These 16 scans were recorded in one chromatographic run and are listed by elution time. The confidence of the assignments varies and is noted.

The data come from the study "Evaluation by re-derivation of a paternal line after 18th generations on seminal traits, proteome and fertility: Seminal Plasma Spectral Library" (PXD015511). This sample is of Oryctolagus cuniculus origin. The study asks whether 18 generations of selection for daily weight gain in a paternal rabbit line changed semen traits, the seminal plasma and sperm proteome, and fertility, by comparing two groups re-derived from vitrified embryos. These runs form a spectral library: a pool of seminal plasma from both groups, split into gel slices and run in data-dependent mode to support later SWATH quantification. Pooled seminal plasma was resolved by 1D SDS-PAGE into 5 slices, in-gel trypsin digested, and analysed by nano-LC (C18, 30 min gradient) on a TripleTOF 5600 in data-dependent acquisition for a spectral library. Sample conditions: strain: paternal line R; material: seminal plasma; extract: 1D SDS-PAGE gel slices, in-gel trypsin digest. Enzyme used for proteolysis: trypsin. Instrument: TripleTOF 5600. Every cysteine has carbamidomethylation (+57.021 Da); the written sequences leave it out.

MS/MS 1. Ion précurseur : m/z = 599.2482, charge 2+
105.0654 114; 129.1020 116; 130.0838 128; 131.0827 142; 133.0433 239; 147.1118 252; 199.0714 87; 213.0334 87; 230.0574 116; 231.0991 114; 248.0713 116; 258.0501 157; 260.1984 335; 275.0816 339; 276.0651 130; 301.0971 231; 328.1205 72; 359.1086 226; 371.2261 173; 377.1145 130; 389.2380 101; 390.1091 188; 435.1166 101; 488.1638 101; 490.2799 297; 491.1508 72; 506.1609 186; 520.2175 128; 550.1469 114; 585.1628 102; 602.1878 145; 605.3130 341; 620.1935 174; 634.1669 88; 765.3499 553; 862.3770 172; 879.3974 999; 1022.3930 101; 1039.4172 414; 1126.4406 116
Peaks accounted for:
- 147.1118: y_1 +K
- 260.1984: y_2 +I
- 389.2380: y_3 +E
- 490.2799: y_4 +T
- 605.3130: y_5 +D
- 765.3499: y_6 +C
- 879.3974: y_7 +N
- 1039.4172: y_8 +C
- 520.2175: y_8++
- 1126.4406: y_9 +S
- 129.1020: y_1-H2O
- 130.0838: y_1-NH3
- 371.2261: y_3-H2O
- 862.3770: y_7-NH3
- 1022.3930: y_8-NH3
- 301.0971: b_3-H2O
- 131.0827: a_2
- 230.0574: int SC-H2O
- 231.0991: int TE
- 248.0713: int SC
- 275.0816: int CN
- 276.0651: int CD
- 377.1145: int CDT
- 390.1091: int NCD
- 133.0433: Imm-C(cam)
Proposed peptides:
#1 ASCNCDTEIK 99%
Mods: only the fixed ones
Source protein: Cysteine rich secretory protein 1 (CRISP1, G1TN97)

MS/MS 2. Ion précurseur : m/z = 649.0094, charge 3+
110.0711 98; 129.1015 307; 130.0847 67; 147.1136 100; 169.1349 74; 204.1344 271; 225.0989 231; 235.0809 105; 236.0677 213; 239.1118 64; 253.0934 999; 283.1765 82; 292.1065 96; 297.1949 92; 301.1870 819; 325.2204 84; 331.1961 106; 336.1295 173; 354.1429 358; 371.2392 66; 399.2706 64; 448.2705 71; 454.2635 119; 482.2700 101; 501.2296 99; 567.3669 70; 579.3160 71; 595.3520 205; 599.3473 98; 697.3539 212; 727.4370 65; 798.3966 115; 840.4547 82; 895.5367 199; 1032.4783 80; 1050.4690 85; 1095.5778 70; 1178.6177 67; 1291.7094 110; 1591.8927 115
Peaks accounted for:
- 147.1136: y_1 +K
- 204.1344: y_2 +G
- 301.1870: y_3 +P
- 599.3473: y_6 +GQI
- 727.4370: y_7 +K
- 895.5367: y_9 +PA
- 448.2705: y_9++
- 1591.8927: y_15
- 253.0934: b_2 +DH
- 354.1429: b_3 +T
- 1050.4690: b_9
- 129.1015: y_1-H2O
- 130.0847: y_1-NH3
- 283.1765: y_3-H2O
- 235.0809: b_2-H2O
- 336.1295: b_3-H2O
- 1032.4783: b_9-H2O
- 225.0989: a_2
- 239.1118: int HT
- 297.1949: int PAK
- 454.2635: int PVKE
- 482.2700: int PAKGQ
- 501.2296: int KEQD
- 697.3539: int PVKEQD
- 110.0711: Imm-H
Proposed peptides:
#1 DHTPVKEQDPAKGQIPGK 90%
Mods: none
Source protein: Uncharacterized protein (U3KPB9)

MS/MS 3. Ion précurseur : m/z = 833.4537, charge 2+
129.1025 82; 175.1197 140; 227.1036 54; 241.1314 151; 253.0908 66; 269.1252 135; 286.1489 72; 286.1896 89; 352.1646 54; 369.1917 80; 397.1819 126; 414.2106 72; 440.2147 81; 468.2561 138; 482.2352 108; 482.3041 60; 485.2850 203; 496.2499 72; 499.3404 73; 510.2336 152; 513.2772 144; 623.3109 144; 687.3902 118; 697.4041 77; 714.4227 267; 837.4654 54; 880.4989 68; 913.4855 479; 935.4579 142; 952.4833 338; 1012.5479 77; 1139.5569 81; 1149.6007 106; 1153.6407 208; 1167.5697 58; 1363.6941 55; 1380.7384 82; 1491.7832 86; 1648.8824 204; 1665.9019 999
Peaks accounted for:
- 175.1197: y_1 +R
- 499.3404: y_4 +PVK
- 714.4227: y_6 +QS
- 1153.6407: y_10
- 1380.7384: y_12 +QV
- 286.1489: b_2 +RE
- 414.2106: b_3 +Q
- 513.2772: b_4 +V
- 837.4654: b_7 +PLN
- 952.4833: b_8 +D
- 1167.5697: b_10 +QS
- 1363.6941: b_12 +PV
- 1491.7832: b_13 +K
- 286.1896: y_2-NH3
- 482.3041: y_4-NH3
- 697.4041: y_6-NH3
- 269.1252: b_2-NH3
- 397.1819: b_3-NH3
- 496.2499: b_4-NH3
- 935.4579: b_8-NH3
- 485.2850: a_4
- 1665.9019: prec
- 440.2147: int PLND
Proposed peptides:
#1 REQVPLNDQSPVKR 99%
Mods: none

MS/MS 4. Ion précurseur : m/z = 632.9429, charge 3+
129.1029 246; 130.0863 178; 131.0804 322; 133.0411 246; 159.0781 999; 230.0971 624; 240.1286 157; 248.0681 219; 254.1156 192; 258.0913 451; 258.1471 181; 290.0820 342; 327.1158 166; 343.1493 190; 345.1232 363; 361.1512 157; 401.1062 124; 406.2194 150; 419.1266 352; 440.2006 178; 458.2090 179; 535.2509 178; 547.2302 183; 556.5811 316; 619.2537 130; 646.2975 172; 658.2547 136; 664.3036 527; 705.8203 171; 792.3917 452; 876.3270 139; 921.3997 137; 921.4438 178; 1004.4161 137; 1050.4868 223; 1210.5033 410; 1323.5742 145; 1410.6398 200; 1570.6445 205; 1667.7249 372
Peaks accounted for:
- 406.2194: y_3 +CVK
- 535.2509: y_4 +E
- 664.3036: y_5 +E
- 792.3917: y_6 +K
- 921.4438: y_7 +E
- 1050.4868: y_8 +E
- 1210.5033: y_9 +C
- 1410.6398: y_11 +SL
- 705.8203: y_11++
- 1570.6445: y_12 +C
- 1667.7249: y_13 +P
- 556.5811: y_13+++
- 159.0781: b_2 +TG
- 129.1029: y_1-H2O
- 130.0863: y_1-NH3
- 646.2975: y_5-H2O
- 131.0804: a_2
- 230.0971: int PC-CO
- 258.0913: int PC
- 258.1471: int EK
- 290.0820: int CE
- 327.1158: int PCS-H2O
- 345.1232: int PCS
- 419.1266: int CEE
- 458.2090: int PCSL
Proposed peptides:
#1 TGAPCSLCEEKEECVK 99%
Mods: only the fixed ones
Source protein: SCP domain-containing protein (A0A5F9DRM0)

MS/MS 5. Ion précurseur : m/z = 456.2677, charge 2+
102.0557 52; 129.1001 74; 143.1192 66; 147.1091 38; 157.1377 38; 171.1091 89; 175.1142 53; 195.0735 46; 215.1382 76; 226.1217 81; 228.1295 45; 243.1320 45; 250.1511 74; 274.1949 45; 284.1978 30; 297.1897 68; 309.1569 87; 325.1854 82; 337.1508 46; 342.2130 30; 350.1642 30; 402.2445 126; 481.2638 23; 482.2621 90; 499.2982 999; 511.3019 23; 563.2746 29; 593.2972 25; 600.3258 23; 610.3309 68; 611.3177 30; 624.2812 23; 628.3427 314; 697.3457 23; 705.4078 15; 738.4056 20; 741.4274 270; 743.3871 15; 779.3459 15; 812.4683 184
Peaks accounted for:
- 402.2445: y_4
- 499.2982: y_5 +P
- 250.1511: y_5++
- 628.3427: y_6 +E
- 741.4274: y_7 +I
- 812.4683: y_8 +A
- 284.1978: b_3 +VAI
- 610.3309: y_6-H2O
- 611.3177: y_6-NH3
- 143.1192: a_2
- 325.1854: int PGAV
- 102.0557: Imm-E
Proposed peptides:
#1 VAIEPGAVR 99%
Mods: none
Source protein: Sorbitol dehydrogenase (SORD, G1T704)

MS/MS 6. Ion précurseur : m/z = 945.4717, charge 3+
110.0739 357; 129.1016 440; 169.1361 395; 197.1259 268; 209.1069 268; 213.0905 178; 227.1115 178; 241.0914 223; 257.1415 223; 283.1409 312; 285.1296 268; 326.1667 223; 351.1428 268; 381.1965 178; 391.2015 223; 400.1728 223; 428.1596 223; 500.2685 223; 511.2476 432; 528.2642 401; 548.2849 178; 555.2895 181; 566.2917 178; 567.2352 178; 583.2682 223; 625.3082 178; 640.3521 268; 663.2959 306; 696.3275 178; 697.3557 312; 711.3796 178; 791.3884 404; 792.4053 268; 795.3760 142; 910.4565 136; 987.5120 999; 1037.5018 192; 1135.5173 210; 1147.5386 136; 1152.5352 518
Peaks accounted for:
- 663.2959: y_6
- 791.3884: y_7 +K
- 987.5120: y_9 +PV
- 528.2642: b_4
- 625.3082: b_5 +P
- 1037.5018: b_9
- 1152.5352: b_10 +D
- 129.1016: y_1-H2O
- 1135.5173: b_10-NH3
- 795.3760: b_14-NH3++
- 283.1409: int PAN
- 583.2682: int PVEEQ
- 697.3557: int PVKDQE
- 110.0739: Imm-H
Proposed peptides:
#1 KDHFPANVQDPVEEQIPVKDQEGSK 90%
Mods: none
Source protein: Uncharacterized protein (U3KPB9)

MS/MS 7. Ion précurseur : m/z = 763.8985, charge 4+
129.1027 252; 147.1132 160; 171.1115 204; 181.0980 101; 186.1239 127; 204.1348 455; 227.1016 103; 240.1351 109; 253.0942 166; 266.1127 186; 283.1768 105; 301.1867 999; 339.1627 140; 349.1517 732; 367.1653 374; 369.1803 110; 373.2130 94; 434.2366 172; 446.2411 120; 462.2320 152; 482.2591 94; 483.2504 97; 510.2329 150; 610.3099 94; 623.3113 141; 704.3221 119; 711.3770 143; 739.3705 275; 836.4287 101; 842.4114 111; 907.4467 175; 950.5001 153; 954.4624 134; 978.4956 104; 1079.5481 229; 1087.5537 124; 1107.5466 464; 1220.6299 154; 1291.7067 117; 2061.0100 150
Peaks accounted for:
- 147.1132: y_1 +K
- 204.1348: y_2 +G
- 301.1867: y_3 +P
- 266.1127: b_3 +(pyro)-QGP
- 367.1653: b_4 +T
- 950.5001: b_27+++
- 129.1027: y_1-H2O
- 186.1239: y_2-H2O
- 283.1768: y_3-H2O
- 349.1517: b_4-H2O
- 462.2320: b_5-H2O
- 227.1016: int EP
- 240.1351: int PAA
- 253.0942: int DH
- 369.1803: int EPAA
- 482.2591: int PAAEI
- 739.3705: int PVREQE
Proposed peptides:
#1 (pyro)-QGPTISQGTSKDHIPVREQEPAAEIVPGK 60%

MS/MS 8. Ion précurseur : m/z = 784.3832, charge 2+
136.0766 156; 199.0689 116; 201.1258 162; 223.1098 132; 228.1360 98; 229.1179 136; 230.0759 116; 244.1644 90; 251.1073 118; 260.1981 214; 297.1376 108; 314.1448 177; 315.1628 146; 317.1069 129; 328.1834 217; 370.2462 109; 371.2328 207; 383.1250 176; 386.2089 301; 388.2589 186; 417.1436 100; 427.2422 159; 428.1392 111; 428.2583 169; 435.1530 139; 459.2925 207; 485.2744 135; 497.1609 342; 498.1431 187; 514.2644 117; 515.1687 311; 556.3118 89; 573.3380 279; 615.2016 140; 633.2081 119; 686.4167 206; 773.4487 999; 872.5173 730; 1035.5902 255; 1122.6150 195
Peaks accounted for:
- 260.1981: y_2 +LK
- 388.2589: y_3 +Q
- 459.2925: y_4 +A
- 573.3380: y_5 +N
- 686.4167: y_6 +L
- 773.4487: y_7 +S
- 872.5173: y_8 +V
- 1035.5902: y_9 +Y
- 1122.6150: y_10 +S
- 370.2462: y_3-H2O
- 371.2328: y_3-NH3
- 556.3118: y_5-NH3
- 428.2583: y_8-NH3++
- 199.0689: b_2-H2O
- 428.1392: b_4-H2O
- 515.1687: b_5-H2O
- 228.1360: int LN
- 230.0759: int DN
- 314.1448: int NAQ
- 317.1069: int SDN
- 136.0766: Imm-Y
Proposed peptides:
#1 ESDNSYVSLNAQLK 99%
Mods: none
Source protein: C-reactive protein (CRP, P02742)

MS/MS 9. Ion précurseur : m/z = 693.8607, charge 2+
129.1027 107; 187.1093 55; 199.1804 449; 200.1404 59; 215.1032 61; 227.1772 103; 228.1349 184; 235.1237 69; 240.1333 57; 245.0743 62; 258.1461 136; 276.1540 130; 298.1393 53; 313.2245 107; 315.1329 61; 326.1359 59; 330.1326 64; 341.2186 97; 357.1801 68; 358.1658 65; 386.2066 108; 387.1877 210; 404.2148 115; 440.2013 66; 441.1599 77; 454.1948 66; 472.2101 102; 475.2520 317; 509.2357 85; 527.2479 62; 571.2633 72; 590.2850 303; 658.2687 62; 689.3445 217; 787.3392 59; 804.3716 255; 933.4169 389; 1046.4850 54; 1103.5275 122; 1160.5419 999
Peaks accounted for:
- 276.1540: y_2 +EK
- 404.2148: y_3 +Q
- 475.2520: y_4 +A
- 590.2850: y_5 +D
- 689.3445: y_6 +V
- 804.3716: y_7 +D
- 933.4169: y_8 +E
- 1046.4850: y_9 +L
- 1103.5275: y_10 +G
- 1160.5419: y_11 +G
- 227.1772: b_2 +LL
- 341.2186: b_4 +GG
- 129.1027: y_1-H2O
- 258.1461: y_2-H2O
- 386.2066: y_3-H2O
- 387.1877: y_3-NH3
- 787.3392: y_7-NH3
- 199.1804: a_2
- 313.2245: a_4
- 187.1093: int DV-CO
- 215.1032: int DV
- 228.1349: int LGG
- 315.1329: int DAQ
- 330.1326: int DVD
- 357.1801: int GGLE
Proposed peptides:
#1 LLGGLEDVDAQEK 99%
Mods: none
Source protein: Cystatin-C (CST3, O97862)

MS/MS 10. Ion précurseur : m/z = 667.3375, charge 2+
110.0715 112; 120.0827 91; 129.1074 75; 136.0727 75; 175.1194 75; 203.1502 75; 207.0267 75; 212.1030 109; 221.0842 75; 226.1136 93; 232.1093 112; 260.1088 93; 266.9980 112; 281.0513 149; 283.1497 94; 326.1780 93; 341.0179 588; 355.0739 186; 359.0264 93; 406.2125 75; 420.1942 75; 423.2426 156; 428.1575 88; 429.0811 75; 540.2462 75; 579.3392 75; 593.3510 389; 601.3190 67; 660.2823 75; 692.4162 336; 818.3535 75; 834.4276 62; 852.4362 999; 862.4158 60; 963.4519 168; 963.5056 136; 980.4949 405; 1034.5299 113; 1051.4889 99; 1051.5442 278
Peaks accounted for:
- 175.1194: y_1 +R
- 423.2426: y_3 +FT
- 593.3510: y_5 +GL
- 692.4162: y_6 +V
- 852.4362: y_7 +C
- 980.4949: y_8 +Q
- 1051.5442: y_9 +A
- 406.2125: y_3-NH3
- 834.4276: y_7-H2O
- 1034.5299: y_9-NH3
- 212.1030: int GGP
- 260.1088: int CV
- 120.0827: Imm-F
Proposed peptides:
#1 AGGPAQCVGLFTR 99%
Mods: only the fixed ones
Source protein: CUB domain-containing protein (LOC103351441, A0A5F9C668)

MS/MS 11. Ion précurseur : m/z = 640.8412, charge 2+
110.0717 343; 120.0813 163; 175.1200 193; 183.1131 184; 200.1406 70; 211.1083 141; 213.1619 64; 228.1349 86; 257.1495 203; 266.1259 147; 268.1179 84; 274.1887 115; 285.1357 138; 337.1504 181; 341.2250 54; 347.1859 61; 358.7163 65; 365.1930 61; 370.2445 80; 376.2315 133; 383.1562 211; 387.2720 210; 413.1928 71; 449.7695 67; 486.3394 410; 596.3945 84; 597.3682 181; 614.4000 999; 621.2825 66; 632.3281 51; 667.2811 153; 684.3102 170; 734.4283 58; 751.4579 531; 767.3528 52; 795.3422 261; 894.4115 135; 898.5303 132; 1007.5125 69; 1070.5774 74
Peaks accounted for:
- 175.1200: y_1 +R
- 274.1887: y_2 +V
- 387.2720: y_3 +I
- 486.3394: y_4 +V
- 614.4000: y_5 +Q
- 751.4579: y_6 +H
- 376.2315: y_6++
- 898.5303: y_7 +F
- 449.7695: y_7++
- 1070.5774: y_9 +GD
- 211.1083: b_2 +(pyro)-QV
- 383.1562: b_4 +GD
- 667.2811: b_6 +FH
- 795.3422: b_7 +Q
- 894.4115: b_8 +V
- 370.2445: y_3-NH3
- 597.3682: y_5-NH3
- 734.4283: y_6-NH3
- 183.1131: a_2
- 767.3528: a_7
- 632.3281: prec-NH3++
- 200.1406: int QV-CO
- 213.1619: int VI
- 228.1349: int QV
- 266.1259: int HQ
- 285.1357: int FH
- 365.1930: int HQV
- 413.1928: int FHQ
- 110.0717: Imm-H
- 120.0813: Imm-F
Proposed peptides:
#1 (pyro)-QVGDFHQVIVR 99%
Mods: cyclisation to pyroglutamate on the N-terminus
Source protein: Carboxypeptidase (CPVL, G1TBX4)

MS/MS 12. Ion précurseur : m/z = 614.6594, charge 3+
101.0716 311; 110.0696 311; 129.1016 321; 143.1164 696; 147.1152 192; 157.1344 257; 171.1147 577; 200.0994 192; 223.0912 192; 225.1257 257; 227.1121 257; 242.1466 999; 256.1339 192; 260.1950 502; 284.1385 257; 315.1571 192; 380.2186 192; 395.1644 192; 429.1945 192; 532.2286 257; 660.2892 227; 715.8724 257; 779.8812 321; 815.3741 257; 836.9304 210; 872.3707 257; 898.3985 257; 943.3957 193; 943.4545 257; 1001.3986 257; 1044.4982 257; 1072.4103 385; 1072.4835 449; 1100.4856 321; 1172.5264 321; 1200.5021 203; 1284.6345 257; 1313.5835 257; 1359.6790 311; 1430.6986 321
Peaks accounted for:
- 147.1152: y_1 +K
- 260.1950: y_2 +L
- 1359.6790: y_11
- 1430.6986: y_12 +A
- 715.8724: y_12++
- 779.8812: y_13++ +Q
- 171.1147: b_2 +AV
- 129.1016: y_1-H2O
- 1284.6345: y_10-H2O
- 143.1164: a_2
- 101.0716: Imm-Q
Proposed peptides:
#1 AVLQAGCSRPWQEVLK 90%
Mods: only the fixed ones
Source protein: Angiotensin-converting enzyme (ACE, P12822)

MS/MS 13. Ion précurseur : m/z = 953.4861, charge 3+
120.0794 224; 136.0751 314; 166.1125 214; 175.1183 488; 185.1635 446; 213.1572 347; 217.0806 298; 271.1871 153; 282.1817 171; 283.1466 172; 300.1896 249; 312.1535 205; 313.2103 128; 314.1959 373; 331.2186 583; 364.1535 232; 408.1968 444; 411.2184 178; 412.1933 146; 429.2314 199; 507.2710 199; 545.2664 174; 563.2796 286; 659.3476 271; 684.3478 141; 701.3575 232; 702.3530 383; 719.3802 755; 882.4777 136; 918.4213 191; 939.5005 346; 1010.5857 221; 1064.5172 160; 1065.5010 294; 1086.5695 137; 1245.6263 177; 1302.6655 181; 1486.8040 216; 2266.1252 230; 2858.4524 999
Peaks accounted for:
- 175.1183: y_1 +R
- 331.2186: y_2 +R
- 166.1125: y_2++
- 719.3802: y_6
- 213.1572: b_2 +VL
- 300.1896: b_3 +S
- 429.2314: b_4 +E
- 314.1959: y_2-NH3
- 701.3575: y_6-H2O
- 702.3530: y_6-NH3
- 918.4213: y_8-NH3
- 1064.5172: y_9-H2O
- 1065.5010: y_9-NH3
- 2266.1252: y_21-NH3
- 282.1817: b_3-H2O
- 411.2184: b_4-H2O
- 185.1635: a_2
- 217.0806: int SE
- 120.0794: Imm-F
- 136.0751: Imm-Y
Proposed peptides:
#1 VLSEFPGNRVTSVAGVYFTDSSVDRR 60%

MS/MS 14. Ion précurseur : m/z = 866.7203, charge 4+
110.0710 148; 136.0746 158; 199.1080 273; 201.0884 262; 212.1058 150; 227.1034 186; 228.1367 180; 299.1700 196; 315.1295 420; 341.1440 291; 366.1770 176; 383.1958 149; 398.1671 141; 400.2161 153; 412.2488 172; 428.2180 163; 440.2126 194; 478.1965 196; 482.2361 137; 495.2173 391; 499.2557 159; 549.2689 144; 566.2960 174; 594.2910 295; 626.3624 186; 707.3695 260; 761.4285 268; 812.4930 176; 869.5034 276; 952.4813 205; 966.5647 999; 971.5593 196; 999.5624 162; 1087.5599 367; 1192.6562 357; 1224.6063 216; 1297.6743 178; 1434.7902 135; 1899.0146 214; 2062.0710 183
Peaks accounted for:
- 812.4930: y_7
- 869.5034: y_8 +G
- 966.5647: y_9 +P
- 1192.6562: y_11 +PE
- 201.0884: b_2 +AE
- 315.1295: b_3 +N
- 428.2180: b_4 +L
- 499.2557: b_5 +A
- 1899.0146: b_18
- 2062.0710: b_19 +Y
- 212.1058: int GPG
- 299.1700: int NLA
- 341.1440: int PNE
- 366.1770: int PGPN
- 383.1958: int PGDL
- 398.1671: int GPNE
- 440.2126: int PNEV
- 594.2910: int PGPNEV
- 110.0710: Imm-H
- 136.0746: Imm-Y
Proposed peptides:
#1 AENLALVVHGPGDLRLENYPIPEPGPNEVLLK 90%
Mods: none
Source protein: Sorbitol dehydrogenase (SORD, G1T704)

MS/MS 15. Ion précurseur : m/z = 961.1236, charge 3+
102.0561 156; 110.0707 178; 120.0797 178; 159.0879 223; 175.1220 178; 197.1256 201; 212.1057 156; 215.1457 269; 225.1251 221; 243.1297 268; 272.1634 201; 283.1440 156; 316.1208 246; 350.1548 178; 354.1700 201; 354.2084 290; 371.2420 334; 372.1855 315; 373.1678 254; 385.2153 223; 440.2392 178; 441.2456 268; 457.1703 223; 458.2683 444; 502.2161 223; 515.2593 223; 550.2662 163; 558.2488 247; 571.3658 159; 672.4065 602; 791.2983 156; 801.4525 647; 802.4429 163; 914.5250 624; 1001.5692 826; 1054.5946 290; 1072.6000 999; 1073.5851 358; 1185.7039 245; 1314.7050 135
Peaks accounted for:
- 175.1220: y_1 +R
- 371.2420: y_3 +PV
- 458.2683: y_4 +S
- 571.3658: y_5 +L
- 672.4065: y_6 +T
- 801.4525: y_7 +E
- 914.5250: y_8 +L
- 1001.5692: y_9 +S
- 1072.6000: y_10 +A
- 1185.7039: y_11 +I
- 1314.7050: y_12 +E
- 243.1297: b_2 +EL
- 558.2488: b_4 +EW
- 354.2084: y_3-NH3
- 441.2456: y_4-NH3
- 1054.5946: y_10-H2O
- 225.1251: b_2-H2O
- 354.1700: b_3-H2O
- 102.0561: a_1
- 272.1634: int IAS
- 373.1678: int WW
Proposed peptides:
#1 ELEWWYGEESGSNEIASLETLSPVR 99%
Mods: none
Source protein: Semen coagulum protein (SVP200, A0A7M1IL81)

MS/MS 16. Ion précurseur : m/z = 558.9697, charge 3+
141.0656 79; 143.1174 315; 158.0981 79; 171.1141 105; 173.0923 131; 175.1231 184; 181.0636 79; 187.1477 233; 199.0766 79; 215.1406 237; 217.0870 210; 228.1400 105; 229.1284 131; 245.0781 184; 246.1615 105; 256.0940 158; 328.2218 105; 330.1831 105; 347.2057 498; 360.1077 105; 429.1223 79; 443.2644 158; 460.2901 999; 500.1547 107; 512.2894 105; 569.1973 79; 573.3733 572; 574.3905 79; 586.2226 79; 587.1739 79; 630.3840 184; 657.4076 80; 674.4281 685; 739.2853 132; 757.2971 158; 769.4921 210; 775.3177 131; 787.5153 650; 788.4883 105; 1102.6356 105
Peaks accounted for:
- 175.1231: y_1 +R
- 246.1615: y_2 +A
- 347.2057: y_3 +T
- 460.2901: y_4 +L
- 573.3733: y_5 +L
- 674.4281: y_6 +T
- 787.5153: y_7 +L
- 1102.6356: y_10 +DSI
- 171.1141: b_2 +GL
- 228.1400: b_3 +G
- 775.3177: b_8
- 229.1284: y_2-NH3
- 330.1831: y_3-NH3
- 443.2644: y_4-NH3
- 657.4076: y_6-NH3
- 769.4921: y_7-H2O
- 757.2971: b_8-H2O
- 143.1174: a_2
- 173.0923: int TA
- 215.1406: int LT
- 245.0781: int DE
- 360.1077: int DED
Proposed peptides:
#1 GLGTDEDSILTLLTAR 99%
Mods: none
Source protein: Annexin (ANXA5, G1TED6)